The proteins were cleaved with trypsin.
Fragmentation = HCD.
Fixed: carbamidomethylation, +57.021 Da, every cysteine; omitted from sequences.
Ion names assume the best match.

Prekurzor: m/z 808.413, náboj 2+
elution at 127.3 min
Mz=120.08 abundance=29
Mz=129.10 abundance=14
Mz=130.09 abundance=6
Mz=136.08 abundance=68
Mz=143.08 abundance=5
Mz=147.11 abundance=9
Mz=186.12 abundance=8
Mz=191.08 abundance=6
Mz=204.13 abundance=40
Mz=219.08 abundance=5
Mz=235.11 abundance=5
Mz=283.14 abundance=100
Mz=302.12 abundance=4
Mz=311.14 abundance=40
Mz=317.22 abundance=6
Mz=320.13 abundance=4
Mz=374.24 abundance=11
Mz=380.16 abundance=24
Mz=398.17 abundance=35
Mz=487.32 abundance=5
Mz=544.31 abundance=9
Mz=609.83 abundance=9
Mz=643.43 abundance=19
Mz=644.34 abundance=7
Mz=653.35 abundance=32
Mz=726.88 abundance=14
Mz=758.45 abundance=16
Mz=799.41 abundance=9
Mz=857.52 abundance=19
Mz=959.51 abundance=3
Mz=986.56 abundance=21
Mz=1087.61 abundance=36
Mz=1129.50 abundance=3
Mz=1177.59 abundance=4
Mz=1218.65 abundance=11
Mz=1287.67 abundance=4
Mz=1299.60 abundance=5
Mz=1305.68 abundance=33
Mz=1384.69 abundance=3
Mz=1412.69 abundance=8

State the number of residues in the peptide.
Peptide length = 14 residues.

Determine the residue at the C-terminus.
The residue is lysine (K).

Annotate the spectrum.
mz,ion
147.11,y1
204.13,y2
317.22,y3
374.24,y4
487.32,y5
643.43,y6
758.45,y7
857.52,y8
986.56,y9
1087.61,y10
544.31,y10^2
1218.65,y11
609.83,y11^2
1305.68,y12
653.35,y12^2
726.88,y13^2
311.14,b2
398.17,b3
1129.50,b9
1299.60,b11
1412.69,b12
129.10,y1-18
130.09,y1-17
186.12,y2-18
1287.67,y12-18
644.34,y12-18^2
380.16,b3-18
283.14,a2
1384.69,a12
799.41,p-18^2
191.08,int. SM-28
219.08,int. SM
235.11,int. FS
302.12,int. SMT-18
320.13,int. SMT
120.08,imm(F)
136.08,imm(Y)

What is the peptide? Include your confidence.
YFSMTEVDRLGIGK, very high, 99%

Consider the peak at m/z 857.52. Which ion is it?
m/z: 857.52 | Ion: y8 | Description: the last 8 residues (VDRLGIGK), charge 1+

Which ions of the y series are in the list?
y1, y2, y3, y4, y5, y6, y7, y8, y9, y10, y11, y12 and y13.